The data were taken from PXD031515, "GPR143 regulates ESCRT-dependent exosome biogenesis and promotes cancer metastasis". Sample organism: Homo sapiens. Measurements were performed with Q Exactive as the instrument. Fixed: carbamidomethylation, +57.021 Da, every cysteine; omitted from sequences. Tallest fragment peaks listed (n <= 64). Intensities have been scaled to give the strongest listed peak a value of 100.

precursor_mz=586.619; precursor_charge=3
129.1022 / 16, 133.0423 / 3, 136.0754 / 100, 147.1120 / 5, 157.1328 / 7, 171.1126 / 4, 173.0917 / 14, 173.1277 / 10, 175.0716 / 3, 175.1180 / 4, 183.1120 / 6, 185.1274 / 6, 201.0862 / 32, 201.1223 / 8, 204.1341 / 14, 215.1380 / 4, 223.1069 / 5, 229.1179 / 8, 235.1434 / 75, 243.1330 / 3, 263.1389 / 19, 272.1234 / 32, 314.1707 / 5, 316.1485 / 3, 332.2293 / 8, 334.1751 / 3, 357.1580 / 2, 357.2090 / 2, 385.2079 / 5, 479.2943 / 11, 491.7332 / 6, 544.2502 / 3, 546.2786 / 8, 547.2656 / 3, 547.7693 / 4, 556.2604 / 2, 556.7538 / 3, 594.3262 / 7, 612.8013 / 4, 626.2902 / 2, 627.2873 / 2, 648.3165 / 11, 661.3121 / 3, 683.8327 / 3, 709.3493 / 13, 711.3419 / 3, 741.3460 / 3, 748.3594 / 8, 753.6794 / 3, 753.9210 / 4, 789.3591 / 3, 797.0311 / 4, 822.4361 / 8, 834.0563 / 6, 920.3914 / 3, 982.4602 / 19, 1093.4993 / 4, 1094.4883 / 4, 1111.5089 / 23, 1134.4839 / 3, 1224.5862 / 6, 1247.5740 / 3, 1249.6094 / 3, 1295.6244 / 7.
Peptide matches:
1) YVAEALECLDDFKGK	0.99
Intensity explained: 83%
Bonds covered: 13 of 14
Organism: Homo sapiens
Observed mass: 1756.835 Da
Residues the ladder does not order: Y1-V2
Peak assignments:
m/z 147.11: y1 +K
m/z 204.13: y2 +G
m/z 332.23: y3 +K
m/z 479.29: y4 +F
m/z 594.33: y5 +D
m/z 709.35: y6 +D
m/z 822.44: y7 +L
m/z 982.46: y8 +C
m/z 491.73: y8^2
m/z 1111.51: y9 +E
m/z 556.26: y9^2
m/z 1224.59: y10 +L
m/z 612.80: y10^2
m/z 1295.62: y11 +A
m/z 648.32: y11^2
m/z 748.36: y13^2 +AE
m/z 263.14: b2 +YV
m/z 334.18: b3 +A
m/z 129.10: y1-H2O
m/z 1093.50: y9-H2O
m/z 1094.49: y9-NH3
m/z 235.14: a2
m/z 157.13: int. AL-CO
m/z 171.11: int. VA
m/z 173.09: int. AE-CO
m/z 185.13: int. AL
m/z 201.09: int. AE
m/z 201.12: int. LD-CO
m/z 215.14: int. LE-CO
m/z 229.12: int. LD
m/z 243.13: int. LE
m/z 272.12: int. AEA
m/z 314.17: int. EAL
m/z 385.21: int. AEAL
m/z 133.04: C(cam) immonium
m/z 136.08: Y immonium
m/z 556.75: y9^2 M+1